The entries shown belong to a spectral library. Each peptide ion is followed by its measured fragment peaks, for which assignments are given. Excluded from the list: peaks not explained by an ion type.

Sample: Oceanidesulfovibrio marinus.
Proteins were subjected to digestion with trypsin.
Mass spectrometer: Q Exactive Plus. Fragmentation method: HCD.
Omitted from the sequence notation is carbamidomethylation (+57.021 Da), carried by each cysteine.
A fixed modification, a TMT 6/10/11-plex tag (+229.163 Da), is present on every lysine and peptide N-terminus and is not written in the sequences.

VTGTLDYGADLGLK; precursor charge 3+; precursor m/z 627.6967
136.076  100 immonium Y
230.170  16 intact tag
329.238  6 b1
376.275  36 y1
489.360  8 y2
546.381  44 y3
588.355  6 b4
659.465  3 y4
701.440  5 b5
774.490  9 y5
816.466  26 b6
1036.554  4 b8
1107.586  4 b9
Conf.: 99%

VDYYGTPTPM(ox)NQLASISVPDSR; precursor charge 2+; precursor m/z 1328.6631
175.119  7 y1
230.170  12 intact tag
245.124  3 y2-NH3
262.150  100 y2
301.243  8 a1
329.238  15 b1
444.265  50 b2
457.202  7 y4-NH3
474.230  52 y4
573.296  6 y5
579.332  4 a3
607.327  17 b3
660.330  18 y6
742.396  8 a4
770.391  19 b4
773.412  5 y7
827.413  10 b5
860.446  9 y8
900.467  6 a6
910.448  4 b6-H2O
928.460  31 b6
931.483  7 y9
1044.563  3 y10
1098.563  4 a8
1108.548  2 b8-H2O
1126.561  14 b8
1286.661  3 y12
1296.661  100 prec-CH4SO++
1306.645  2 b10-CH4SO
1319.655  7 prec-H2O++
1320.155  14 prec-NH3++
1466.756  6 y14-CH4SO
1530.744  5 y14
1531.756  6 y14 iso1
1664.857  12 y16-CH4SO
1728.857  10 y16
1796.860  2 b14
1822.937  4 y18-CH4SO
1886.923  3 y18
2049.981  2 y19
2149.038  3 y20-CH4SO
2183.083  3 b18
2213.042  3 y20
2264.078  2 y21-CH4SO
2331.157  4 b20-CH4SO
2395.169  3 b20
Conf.: 99%

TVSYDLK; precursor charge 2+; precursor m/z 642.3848
230.170  80 intact tag
303.222  10 a1
331.217  47 b1
376.275  39 y1
402.291  8 a2
412.273  4 b2-H2O
430.285  34 b2
489.319  5 a3
489.359  100 y2
517.317  16 b3
604.387  15 y3
633.379  36 prec-H2O++
680.381  9 b4
767.452  12 y4
777.404  3 b5-H2O
795.407  75 b5
854.481  27 y5
908.491  16 b6
953.549  21 y6
Conf.: 99%